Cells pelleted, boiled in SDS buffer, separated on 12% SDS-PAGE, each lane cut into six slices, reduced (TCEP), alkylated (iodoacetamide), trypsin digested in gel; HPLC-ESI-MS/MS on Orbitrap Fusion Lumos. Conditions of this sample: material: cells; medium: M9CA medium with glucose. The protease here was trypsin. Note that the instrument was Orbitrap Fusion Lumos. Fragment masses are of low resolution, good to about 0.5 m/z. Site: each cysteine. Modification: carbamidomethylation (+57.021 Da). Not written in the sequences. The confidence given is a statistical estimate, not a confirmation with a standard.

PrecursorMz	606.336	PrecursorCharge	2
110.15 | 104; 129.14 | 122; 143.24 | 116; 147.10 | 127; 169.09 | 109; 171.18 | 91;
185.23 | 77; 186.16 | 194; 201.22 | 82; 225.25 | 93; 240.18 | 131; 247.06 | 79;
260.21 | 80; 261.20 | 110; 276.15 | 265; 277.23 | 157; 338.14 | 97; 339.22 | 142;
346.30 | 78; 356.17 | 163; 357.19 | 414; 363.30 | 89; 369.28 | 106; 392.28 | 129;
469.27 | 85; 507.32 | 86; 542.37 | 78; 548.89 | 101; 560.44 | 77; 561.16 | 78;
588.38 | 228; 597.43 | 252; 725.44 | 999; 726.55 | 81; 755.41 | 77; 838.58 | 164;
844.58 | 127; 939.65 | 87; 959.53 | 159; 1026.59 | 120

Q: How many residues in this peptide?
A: The peptide is 12 residues long.

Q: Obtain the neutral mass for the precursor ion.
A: (m/z − 1.00728) × 2 = 1210.657 Da.

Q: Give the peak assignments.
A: 725.44 -> y7, 357.19 -> y3 or b4-17, 597.43 -> precursor-18(2+), 186.16 -> b2, 838.58 -> y8, 356.17 -> b4-18, 339.22 -> y3-18, 147.10 -> y1, 129.14 -> y1-18, 1026.59 -> y10, 169.09 -> b2-17, 363.30 -> y7(2+), 939.65 -> y9, 469.27 -> b5-18 or y4-17, 726.55 -> y7 13C, 260.21 -> y2, 346.30 -> a4

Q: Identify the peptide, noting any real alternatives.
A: ANSTLPAAEPLK, confident

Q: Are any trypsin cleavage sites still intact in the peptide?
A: No.

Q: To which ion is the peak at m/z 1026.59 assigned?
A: You are looking at y10 at m/z 1026.59, which corresponds to the last 10 residues (STLPAAEPLK), charge 1+.